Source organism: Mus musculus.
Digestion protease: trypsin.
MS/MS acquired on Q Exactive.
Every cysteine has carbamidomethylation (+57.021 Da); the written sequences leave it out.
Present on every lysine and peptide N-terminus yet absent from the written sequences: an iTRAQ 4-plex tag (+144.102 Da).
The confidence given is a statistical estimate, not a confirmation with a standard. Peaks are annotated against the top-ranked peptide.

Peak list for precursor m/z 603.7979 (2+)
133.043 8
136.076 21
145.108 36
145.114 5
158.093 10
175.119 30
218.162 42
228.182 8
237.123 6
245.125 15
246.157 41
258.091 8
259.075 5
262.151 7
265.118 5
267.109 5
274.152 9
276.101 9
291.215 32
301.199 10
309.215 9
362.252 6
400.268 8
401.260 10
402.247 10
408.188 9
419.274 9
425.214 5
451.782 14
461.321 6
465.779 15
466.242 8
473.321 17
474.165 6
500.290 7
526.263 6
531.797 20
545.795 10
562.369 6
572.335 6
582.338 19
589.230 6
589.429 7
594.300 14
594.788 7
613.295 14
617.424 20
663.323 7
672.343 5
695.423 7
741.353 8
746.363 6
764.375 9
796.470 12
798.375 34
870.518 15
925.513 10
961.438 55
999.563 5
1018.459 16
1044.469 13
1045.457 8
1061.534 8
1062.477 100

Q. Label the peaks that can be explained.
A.
- 175.119: y1
- 262.151: y2
- 425.214: y3
- 526.263: y4
- 613.295: y5
- 741.353: y6
- 798.375: y7
- 961.438: y8
- 246.157: b1
- 466.242: b3
- 594.300: b4
- 158.093: y1-NH3
- 245.125: y2-NH3
- 408.188: y3-NH3
- 663.323: b5-H2O
- 764.375: b6-H2O
- 218.162: a1
- 594.788: precursor-H2O^2
- 136.076: imm. Y
- 145.108: tag ion

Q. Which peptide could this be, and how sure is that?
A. TYGQSTYSR, 99%

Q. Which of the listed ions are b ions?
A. b1, b3 and b4.